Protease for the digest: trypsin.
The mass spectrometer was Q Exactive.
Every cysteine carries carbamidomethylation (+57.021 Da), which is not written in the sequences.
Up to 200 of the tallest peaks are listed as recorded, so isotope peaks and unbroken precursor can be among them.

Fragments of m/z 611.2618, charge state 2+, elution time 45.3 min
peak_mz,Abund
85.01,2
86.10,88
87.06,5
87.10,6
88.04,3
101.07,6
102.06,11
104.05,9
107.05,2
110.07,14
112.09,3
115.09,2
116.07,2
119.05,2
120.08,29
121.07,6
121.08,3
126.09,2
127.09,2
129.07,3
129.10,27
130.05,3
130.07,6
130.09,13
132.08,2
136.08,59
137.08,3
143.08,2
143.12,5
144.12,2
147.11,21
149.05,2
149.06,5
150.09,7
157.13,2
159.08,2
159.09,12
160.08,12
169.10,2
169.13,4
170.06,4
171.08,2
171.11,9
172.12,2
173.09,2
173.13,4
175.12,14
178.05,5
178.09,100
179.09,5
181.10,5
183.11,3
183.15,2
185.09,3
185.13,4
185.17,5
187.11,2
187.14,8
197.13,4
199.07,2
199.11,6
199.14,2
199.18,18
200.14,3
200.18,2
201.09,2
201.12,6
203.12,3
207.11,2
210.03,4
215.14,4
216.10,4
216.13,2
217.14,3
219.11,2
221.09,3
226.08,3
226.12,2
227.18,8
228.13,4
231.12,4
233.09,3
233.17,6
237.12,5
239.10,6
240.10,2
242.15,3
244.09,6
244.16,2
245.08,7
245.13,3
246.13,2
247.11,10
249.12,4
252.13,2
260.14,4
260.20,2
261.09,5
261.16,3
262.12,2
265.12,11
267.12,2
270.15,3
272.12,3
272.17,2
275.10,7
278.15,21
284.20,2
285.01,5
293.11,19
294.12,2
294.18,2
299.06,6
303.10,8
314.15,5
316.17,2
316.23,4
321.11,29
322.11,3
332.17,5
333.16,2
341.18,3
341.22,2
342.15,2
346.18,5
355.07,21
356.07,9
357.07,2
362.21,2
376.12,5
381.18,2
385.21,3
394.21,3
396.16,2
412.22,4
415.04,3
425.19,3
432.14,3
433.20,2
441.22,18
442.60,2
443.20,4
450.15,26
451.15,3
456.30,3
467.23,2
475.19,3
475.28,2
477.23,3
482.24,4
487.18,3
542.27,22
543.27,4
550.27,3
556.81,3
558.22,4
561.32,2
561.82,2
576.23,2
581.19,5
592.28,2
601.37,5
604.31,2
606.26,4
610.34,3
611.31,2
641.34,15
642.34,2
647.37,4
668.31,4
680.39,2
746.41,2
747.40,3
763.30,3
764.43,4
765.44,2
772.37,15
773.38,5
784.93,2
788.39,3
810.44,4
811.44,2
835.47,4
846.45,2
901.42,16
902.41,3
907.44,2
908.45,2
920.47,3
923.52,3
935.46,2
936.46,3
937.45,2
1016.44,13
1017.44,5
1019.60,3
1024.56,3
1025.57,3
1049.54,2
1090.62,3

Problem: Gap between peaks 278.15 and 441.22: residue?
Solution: They sit 163.07 apart, and that matches tyrosine (Y) (residue mass 163.06).

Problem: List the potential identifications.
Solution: [Acetyl]-YDEMVTYMK
Probability correct: 0.85
Other candidates: none found

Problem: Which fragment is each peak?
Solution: y1 (147.11), y2 (278.15), y3 (441.22), y4 (542.27), y5 (641.34), y6 (772.37), y7 (901.42), y8 (1016.44), b2 (321.11), b3 (450.15), b4 (581.19), y1-H2O (129.10), y1-NH3 (130.09), y2-H2O (260.14), b2-H2O (303.10), b3-H2O (432.14), b6-H2O (763.30), a1 (178.09), a2 (293.11), int(VT-CO) (173.13), int(VT-H2O) (183.11), int(VT) (201.12), int(MV) (231.12), int(EM-CO) (233.09), int(TY-CO) (237.12), int(DE) (245.08), int(TY-H2O) (247.11), int(EM) (261.09), int(TY) (265.12), int(MVT-H2O) (314.15), int(MVT) (332.17), int(DEM) (376.12), int(TYM) (396.16), int(DEMV) (475.19), D immonium (88.04), E immonium (102.06), M immonium (104.05), Y immonium (136.08), Y immonium M+1 (137.08), a1 M+1 (179.09), a2 M+1 (294.12), b2 M+1 (322.11), y4 M+1 (543.27), y5 M+1 (642.34), y6 M+1 (773.38), y8 M+1 (1017.44)

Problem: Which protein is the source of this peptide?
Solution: 14-3-3 domain-containing protein (FUG_LOCUS257635, A0A4E9ECY4, Gibberella zeae), residues 39 to 47.

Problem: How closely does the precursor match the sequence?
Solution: The theoretical m/z is 611.2620, which gives an error of -0.2 ppm.

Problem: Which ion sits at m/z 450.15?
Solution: The m/z 450.15 peak is b3, meaning the first 3 residues (YDE), charge 1+.

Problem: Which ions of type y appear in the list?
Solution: y1, y2, y3, y4, y5, y6, y7 and y8.